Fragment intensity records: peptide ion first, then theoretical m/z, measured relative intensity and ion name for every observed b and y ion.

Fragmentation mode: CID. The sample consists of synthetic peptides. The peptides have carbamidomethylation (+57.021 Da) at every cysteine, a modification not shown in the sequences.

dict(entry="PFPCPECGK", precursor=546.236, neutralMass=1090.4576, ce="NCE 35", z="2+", Mz=np.array([245.128, 364.165, 424.175, 493.208, 497.710, 502.212, 590.260, 728.307, 750.291, 847.344]), rel=np.array([220, 20, 960, 10, 70, 30, 70, 10, 20, 1000]), annotation=["b2", "y3", "y7^2+", "y4", "y8^2+", "b4", "y5", "b6", "y6", "y7"])

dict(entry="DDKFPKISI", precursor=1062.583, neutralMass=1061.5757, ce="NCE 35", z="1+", Mz=np.array([359.156, 460.313, 506.225, 557.366, 603.277, 704.434, 731.372, 832.529, 844.456, 931.488, 947.556]), rel=np.array([30, 40, 160, 830, 20, 210, 90, 600, 1000, 290, 300]), annotation=["b3", "y4", "b4", "y5", "b5", "y6", "b6", "y7", "b7", "b8", "y8"])

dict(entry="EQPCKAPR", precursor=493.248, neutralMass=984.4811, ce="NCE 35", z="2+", Mz=np.array([175.119, 258.108, 272.172, 343.209, 355.161, 364.697, 428.727, 471.304, 631.334, 728.387]), rel=np.array([70, 210, 100, 120, 40, 1000, 50, 530, 20, 990]), annotation=["y1", "b2", "y2", "y3", "b3", "y6^2+", "y7^2+", "y4", "y5", "y6"])

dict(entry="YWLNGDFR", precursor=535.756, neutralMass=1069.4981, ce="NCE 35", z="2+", Mz=np.array([322.187, 350.150, 437.214, 454.225, 463.234, 494.236, 577.277, 608.279, 721.363, 749.325, 907.442]), rel=np.array([400, 590, 20, 30, 110, 100, 40, 320, 1000, 120, 30]), annotation=["y2", "b2", "y3", "y7^2+", "b3", "y4", "b4", "y5", "y6", "b6", "y7"])